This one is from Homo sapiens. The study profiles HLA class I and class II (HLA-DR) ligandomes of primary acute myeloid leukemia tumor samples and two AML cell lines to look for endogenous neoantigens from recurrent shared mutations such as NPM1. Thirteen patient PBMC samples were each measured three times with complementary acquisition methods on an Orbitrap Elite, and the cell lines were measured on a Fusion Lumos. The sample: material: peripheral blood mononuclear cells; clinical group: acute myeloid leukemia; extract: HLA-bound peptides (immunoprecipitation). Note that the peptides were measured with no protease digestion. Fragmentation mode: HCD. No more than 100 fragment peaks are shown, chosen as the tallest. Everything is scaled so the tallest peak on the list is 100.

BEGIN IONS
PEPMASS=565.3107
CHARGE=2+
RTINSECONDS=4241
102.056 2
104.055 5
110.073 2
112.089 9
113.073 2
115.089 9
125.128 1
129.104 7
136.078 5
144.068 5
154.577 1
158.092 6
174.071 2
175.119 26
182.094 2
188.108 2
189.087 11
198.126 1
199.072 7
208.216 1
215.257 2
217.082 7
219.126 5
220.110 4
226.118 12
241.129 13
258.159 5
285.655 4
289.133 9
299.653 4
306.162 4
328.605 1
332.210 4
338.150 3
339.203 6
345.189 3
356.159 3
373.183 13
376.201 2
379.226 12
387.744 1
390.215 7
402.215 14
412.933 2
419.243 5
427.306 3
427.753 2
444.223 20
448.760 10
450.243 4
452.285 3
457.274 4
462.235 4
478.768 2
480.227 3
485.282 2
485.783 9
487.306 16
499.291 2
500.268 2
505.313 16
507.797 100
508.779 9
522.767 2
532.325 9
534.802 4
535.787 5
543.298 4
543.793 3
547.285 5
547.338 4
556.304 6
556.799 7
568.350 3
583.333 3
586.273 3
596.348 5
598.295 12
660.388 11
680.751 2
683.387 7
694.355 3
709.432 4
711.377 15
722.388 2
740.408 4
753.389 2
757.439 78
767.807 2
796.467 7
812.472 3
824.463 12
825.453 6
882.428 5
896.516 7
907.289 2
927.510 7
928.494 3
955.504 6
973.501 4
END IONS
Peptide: DTRPQLLMR
Confidence in the match: near certain, 99%
Alternatives: none
Mods: none
Chemical formula: C47H84N16O14S
Calculated monoisotopic mass: 1128.6074 Da
Mass error: -0.5 ppm
Explained intensity: 63%
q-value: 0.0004
Protein's organism: Homo sapiens
Observed mass: 1128.607 Da
Peak labels: {"y1": 175.119, "y2": 306.162, "y3": 419.243, "y4": 532.325, "y5": 660.388, "y6": 757.439, "y6++": 379.226, "y7++": 457.274, "y8++": 507.797, "b2": 217.082, "b3": 373.183, "b5": 598.295, "b5++": 299.653, "b6": 711.377, "b7": 824.463, "b8": 955.504, "y1-NH3": 158.092, "y2-NH3": 289.133, "y3-NH3": 402.215, "y6-NH3": 740.408, "y7-NH3": 896.516, "y7-NH3++": 448.760, "b2-H2O": 199.072, "b3-NH3": 356.159, "b6-NH3": 694.355, "a2": 189.087, "a3": 345.189, "a6": 683.387, "a7": 796.467, "a8": 927.510, "p-H2O++": 556.304, "p-NH3++": 556.799, "internal PQ-CO": 198.126, "internal PQ": 226.118, "internal TR": 258.159, "internal PQL": 339.203, "internal PQLL": 452.285, "imm. M": 104.055}